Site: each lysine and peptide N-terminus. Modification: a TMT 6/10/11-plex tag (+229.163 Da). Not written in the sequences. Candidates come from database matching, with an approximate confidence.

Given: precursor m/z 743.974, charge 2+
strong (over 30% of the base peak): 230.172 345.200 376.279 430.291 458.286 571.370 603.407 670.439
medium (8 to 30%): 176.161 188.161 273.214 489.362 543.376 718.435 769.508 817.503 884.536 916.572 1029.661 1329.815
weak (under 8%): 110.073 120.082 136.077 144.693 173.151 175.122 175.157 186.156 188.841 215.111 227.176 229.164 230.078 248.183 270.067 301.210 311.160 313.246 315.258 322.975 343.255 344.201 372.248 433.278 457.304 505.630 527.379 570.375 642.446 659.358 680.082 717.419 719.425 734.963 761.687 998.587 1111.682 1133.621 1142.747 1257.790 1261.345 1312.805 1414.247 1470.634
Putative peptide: DILVVDNLK - 99%
Mods: only the fixed ones; Monoisotopic mass: 1485.9172 Da; Share of listed intensity explained: 81%; Backbone bonds with an ion: 8 of 8; Measured neutral mass: 1485.933 Da; Order not shown by the fragments: none
Fragment matches: 227.176: IL internal, 230.078: DN internal, 230.172: whole tag, 345.200: b1, 376.279: y1, 430.291: a2, 458.286: b2, 489.362: y2, 543.376: a3, 571.370: b3, 603.407: y3, 642.446: a4, 670.439: b4, 718.435: y4, 734.963: precursor-H2O++, 769.508: b5, 817.503: y5, 884.536: b6, 916.572: y6, 998.587: b7, 1029.661: y7, 1142.747: y8

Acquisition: TMT-labelled peptides; LC-MS/MS with Top10 HCD, isolation window 2, stepped collision energy 45, 60 min gradient. Protein digestion was performed with trypsin. Dissociation method: HCD.